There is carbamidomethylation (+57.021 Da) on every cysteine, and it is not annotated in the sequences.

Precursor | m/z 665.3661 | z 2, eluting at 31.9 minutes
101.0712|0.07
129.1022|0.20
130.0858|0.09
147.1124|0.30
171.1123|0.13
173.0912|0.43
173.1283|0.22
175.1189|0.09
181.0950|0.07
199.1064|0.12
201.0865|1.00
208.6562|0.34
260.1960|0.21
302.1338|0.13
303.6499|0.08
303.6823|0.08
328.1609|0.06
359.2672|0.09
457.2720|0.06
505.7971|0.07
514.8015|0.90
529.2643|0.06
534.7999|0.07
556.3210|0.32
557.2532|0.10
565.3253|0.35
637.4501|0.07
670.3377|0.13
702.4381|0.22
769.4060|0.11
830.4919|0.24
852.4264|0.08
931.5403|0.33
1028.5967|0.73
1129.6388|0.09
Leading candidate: AETPTQTEIVIK (secure, 99%)
Chemical formula: C58H100N14O21
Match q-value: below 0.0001
Precursor neutral mass: 1328.718 Da
Assignments:
101.0712|0.07 (immonium Q)
129.1022|0.20 (y1-18)
130.0858|0.09 (y1-17)
147.1124|0.30 (y1)
171.1123|0.13 (int(TP-28))
173.0912|0.43 (a2)
173.1283|0.22 (unassigned)
175.1189|0.09 (unassigned)
181.0950|0.07 (int(TP-18))
199.1064|0.12 (int(TP))
201.0865|1.00 (b2)
208.6562|0.34 (unassigned)
260.1960|0.21 (y2)
302.1338|0.13 (b3)
303.6499|0.08 (unassigned)
303.6823|0.08 (unassigned)
328.1609|0.06 (unassigned)
359.2672|0.09 (y3)
457.2720|0.06 (y8-18^2)
505.7971|0.07 (y9-18^2)
514.8015|0.90 (y9^2)
529.2643|0.06 (unassigned)
534.7999|0.07 (unassigned)
556.3210|0.32 (y10-18^2)
557.2532|0.10 (int(PTQTE))
565.3253|0.35 (y10^2)
637.4501|0.07 (unassigned)
670.3377|0.13 (int(PTQTEI))
702.4381|0.22 (y6)
769.4060|0.11 (unassigned)
830.4919|0.24 (y7)
852.4264|0.08 (unassigned)
931.5403|0.33 (y8)
1028.5967|0.73 (y9)
1129.6388|0.09 (y10)

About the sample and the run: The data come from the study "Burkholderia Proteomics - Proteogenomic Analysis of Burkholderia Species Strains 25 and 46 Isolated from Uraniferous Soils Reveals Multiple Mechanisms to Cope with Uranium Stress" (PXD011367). The sample was sourced from Burkholderia sp. H5.7(2011). Experimental condition: strain: SRS-46; genome: SAMN08567954; material: cells; treatment: untreated (no uranium); dose: 0 µM uranium; time: 1 day; medium: 4 M medium with 0.04% yeast extract. Proteins were cut into peptides with trypsin. Instrument used: Q Exactive.